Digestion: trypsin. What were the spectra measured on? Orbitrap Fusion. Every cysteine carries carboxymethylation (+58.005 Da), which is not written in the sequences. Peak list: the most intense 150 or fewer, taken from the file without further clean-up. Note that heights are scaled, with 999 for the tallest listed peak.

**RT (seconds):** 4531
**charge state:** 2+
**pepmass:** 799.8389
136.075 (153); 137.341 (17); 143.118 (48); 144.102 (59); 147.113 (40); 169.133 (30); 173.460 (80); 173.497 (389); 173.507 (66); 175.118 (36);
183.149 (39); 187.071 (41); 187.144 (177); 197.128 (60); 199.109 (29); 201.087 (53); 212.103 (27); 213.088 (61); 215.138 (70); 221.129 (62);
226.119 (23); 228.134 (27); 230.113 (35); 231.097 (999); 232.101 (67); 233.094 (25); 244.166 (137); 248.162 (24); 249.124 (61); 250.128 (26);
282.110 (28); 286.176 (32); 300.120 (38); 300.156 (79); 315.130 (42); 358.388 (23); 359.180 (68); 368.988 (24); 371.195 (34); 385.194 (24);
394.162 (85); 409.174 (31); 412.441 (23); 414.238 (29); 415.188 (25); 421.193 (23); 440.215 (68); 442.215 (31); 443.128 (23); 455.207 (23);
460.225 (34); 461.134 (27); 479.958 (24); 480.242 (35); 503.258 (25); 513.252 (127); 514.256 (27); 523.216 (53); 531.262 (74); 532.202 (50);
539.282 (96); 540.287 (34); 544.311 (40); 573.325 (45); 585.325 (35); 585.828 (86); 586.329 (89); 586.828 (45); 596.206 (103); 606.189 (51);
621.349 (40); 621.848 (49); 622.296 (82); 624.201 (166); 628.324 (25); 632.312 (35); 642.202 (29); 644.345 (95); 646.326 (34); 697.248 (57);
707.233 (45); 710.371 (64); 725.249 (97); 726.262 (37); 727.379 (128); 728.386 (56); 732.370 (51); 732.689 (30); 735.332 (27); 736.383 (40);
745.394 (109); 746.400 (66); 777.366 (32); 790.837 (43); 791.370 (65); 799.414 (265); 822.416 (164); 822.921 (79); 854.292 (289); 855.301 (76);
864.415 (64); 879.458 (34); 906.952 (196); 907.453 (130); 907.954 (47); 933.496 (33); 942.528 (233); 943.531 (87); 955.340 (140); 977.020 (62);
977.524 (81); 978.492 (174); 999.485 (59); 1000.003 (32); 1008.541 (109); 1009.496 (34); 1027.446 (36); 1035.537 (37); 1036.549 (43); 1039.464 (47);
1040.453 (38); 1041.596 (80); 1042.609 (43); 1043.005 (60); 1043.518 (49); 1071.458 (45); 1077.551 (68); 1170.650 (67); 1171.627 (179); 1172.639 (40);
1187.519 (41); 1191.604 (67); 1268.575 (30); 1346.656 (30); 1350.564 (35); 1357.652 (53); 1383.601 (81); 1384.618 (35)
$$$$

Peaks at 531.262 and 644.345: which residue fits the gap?
The gap comes to 113.083. The residue that fits is leucine or isoleucine (L/I), residue mass 113.084.

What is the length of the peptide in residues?
Residues: 14.

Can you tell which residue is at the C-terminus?
Aspartate (D)

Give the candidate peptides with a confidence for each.
  MVQTALTPDSCYPD [0.99]

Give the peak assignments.
m/z 231.097: y2 +PD
m/z 394.162: y3 +Y
m/z 854.292: y7
m/z 955.340: y8 +T
m/z 359.180: b3 +MVQ
m/z 460.225: b4 +T
m/z 531.262: b5 +A
m/z 644.345: b6 +L
m/z 745.394: b7 +T
m/z 213.088: y2-18
m/z 624.201: y5-18
m/z 442.215: b4-18
m/z 513.252: b5-18
m/z 727.379: b7-18
m/z 1187.519: b11-18
m/z 1350.564: b12-18
m/z 790.837: p-18^2+
m/z 282.110: PDS-18 internal
m/z 286.176: TAL internal
m/z 300.120: PDS internal
m/z 414.238: QTAL internal
m/z 461.134: PDSC internal
m/z 136.075: imm. Y
m/z 232.101: y2 isotope
m/z 514.256: b5-18 isotope
m/z 728.386: b7-18 isotope
m/z 746.400: b7 isotope
m/z 855.301: y7 isotope

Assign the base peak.
The peak at m/z 231.097 is y2: the last 2 residues (PD), charge 1+.